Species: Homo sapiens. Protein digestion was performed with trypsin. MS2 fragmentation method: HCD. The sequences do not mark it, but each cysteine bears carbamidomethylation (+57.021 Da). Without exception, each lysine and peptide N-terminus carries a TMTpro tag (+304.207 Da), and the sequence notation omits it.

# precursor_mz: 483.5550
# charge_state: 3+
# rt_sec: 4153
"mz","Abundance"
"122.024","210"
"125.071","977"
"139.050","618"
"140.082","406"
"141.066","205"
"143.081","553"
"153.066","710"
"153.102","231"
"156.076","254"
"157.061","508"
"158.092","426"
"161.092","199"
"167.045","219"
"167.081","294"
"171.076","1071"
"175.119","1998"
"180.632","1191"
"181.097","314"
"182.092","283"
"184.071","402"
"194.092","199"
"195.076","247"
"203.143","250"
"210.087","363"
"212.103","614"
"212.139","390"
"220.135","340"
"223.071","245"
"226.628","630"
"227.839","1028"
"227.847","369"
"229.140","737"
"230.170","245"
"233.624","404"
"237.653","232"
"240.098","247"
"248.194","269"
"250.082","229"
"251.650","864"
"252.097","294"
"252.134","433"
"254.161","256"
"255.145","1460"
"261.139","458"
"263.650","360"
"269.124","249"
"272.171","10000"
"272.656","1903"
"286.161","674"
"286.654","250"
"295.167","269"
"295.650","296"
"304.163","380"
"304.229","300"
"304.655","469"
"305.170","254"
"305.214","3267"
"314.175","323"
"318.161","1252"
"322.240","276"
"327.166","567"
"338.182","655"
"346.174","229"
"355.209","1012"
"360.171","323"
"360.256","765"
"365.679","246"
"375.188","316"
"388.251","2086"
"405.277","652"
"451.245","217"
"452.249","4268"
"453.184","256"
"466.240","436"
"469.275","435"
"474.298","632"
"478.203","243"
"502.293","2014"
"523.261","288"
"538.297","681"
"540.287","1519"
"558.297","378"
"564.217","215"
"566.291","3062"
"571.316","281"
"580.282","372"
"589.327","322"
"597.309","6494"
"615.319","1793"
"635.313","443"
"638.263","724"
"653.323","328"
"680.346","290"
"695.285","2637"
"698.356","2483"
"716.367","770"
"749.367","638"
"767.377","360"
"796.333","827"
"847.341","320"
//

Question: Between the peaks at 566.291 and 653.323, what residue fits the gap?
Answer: They sit 87.032 apart, and that matches serine (S) (residue mass 87.032).

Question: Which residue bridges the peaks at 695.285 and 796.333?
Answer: Delta = 101.048; match: threonine (T) (residue mass 101.048).

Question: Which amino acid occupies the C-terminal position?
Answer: R = arginine.

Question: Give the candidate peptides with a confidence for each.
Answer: M[Oxidation]NSTGGQT[Phospho]PR (prob. 99%)

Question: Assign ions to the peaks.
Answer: y1-NH3 = 158.092 | y1 = 175.119 | y2-H2O = 254.161 | y2-NH3 = 255.145 | y2 = 272.171 | intact tag = 305.214 | y3-H3PO4 = 355.209 | b1 = 452.249 | y3 = 453.184 | b2-CH4SO = 502.293 | a2 = 538.297 | y5-H3PO4 = 540.287 | y4-NH3 = 564.217 | b2 = 566.291 | b3-CH4SO = 589.327 | y6-H3PO4 = 597.309 | b3-H2O = 635.313 | y5 = 638.263 | b3 = 653.323 | y6 = 695.285 | y7-H3PO4 = 698.356 | y7 = 796.333

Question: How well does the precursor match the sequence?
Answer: theoretical_mz=483.5557; error=-1.4 ppm.

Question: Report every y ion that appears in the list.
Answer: y1, y2, y3, y5, y6 and y7.

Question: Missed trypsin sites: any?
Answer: The peptide contains none.